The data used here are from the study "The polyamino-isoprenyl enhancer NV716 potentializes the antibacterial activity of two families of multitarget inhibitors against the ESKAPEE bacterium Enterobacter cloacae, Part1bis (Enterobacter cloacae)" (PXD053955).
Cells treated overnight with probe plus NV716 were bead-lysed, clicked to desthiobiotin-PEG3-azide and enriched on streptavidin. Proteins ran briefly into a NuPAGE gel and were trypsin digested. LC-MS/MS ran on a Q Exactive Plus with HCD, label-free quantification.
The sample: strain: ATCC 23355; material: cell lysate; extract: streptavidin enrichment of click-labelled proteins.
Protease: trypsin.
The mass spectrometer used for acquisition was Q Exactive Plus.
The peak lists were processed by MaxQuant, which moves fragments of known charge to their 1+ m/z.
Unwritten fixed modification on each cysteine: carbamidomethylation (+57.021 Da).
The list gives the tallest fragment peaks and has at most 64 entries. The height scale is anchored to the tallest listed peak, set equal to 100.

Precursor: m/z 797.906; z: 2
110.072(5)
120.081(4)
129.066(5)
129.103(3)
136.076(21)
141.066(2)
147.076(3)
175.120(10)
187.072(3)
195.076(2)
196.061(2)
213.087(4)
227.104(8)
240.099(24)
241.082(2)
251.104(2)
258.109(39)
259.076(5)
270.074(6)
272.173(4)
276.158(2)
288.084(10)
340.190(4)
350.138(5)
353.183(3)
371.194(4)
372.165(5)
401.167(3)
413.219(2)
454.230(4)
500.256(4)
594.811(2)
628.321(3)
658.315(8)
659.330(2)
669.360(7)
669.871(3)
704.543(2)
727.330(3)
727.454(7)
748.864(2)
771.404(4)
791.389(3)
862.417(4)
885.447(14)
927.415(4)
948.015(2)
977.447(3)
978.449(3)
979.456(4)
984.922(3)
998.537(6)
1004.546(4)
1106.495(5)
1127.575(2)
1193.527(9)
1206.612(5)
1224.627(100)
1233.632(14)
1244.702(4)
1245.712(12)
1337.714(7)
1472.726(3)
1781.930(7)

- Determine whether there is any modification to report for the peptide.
  Nope.

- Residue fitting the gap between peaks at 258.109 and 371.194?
  The residue mass of leucine or isoleucine (L/I) is 113.084, which matches the gap of 113.085.

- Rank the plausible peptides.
  1. EQLPELNLSASHEK - almost certain

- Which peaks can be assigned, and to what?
  y11 (1224.627); b2 (258.109); b2-H2O (240.099); y8 (885.447); y6 (658.315); PE internal (227.104); y12 (1337.714); y12(2+) (669.360); y9 (998.537); y11-H2O (1206.612); imm H (110.072); b3 (371.194); PELN internal (454.230); LPE internal (340.190); y7 (771.404); b3-H2O (353.183); y1-H2O (129.103); y2 (276.158); b2-NH3 (241.082); y3 (413.219); y10 (1127.575)